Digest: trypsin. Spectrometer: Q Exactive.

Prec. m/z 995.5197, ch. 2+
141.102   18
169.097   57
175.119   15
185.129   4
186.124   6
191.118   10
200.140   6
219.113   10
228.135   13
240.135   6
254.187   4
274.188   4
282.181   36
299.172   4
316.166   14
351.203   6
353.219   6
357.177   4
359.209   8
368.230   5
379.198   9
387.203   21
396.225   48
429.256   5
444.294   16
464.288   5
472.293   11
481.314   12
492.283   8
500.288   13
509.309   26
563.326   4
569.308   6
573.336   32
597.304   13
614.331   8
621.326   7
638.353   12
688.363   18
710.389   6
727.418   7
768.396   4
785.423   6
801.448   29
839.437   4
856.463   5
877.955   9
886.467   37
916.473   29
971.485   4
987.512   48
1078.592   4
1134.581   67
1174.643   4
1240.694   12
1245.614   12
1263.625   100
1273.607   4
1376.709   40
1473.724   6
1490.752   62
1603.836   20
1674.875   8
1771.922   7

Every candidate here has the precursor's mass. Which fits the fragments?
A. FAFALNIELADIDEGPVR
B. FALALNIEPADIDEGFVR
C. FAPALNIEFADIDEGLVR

Answer C: FAPALNIEFADIDEGLVR. The b and y ion matches total 7 for A, 5 for B and 23 for C.

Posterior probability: 0.99
Annotation:
141.102,internal-AP-CO
169.097,internal-AP
175.119,y1
185.129,internal-AL
191.118,a2
200.140,internal-LN-CO
219.113,b2
228.135,internal-LN
240.135,internal-APA
274.188,y2
282.181,internal-PAL
299.172,internal-ALN
316.166,b3
353.219,internal-APAL
357.177,internal-NIE
359.209,a4
387.203,b4
396.225,internal-PALN
444.294,y4
472.293,a5
500.288,b5
509.309,internal-PALNI
573.336,y5
597.304,b6-NH3
614.331,b6
638.353,internal-PALNIE
688.363,y6
710.389,b7-NH3
727.418,b7
801.448,y7
839.437,b8-NH3
856.463,b8
877.955,y16-NH3++
886.467,y16++
916.473,y8
987.512,y9
1134.581,y10
1245.614,y11-H2O
1263.625,y11
1376.709,y12
1473.724,y13-NH3
1490.752,y13
1603.836,y14
1674.875,y15
1771.922,y16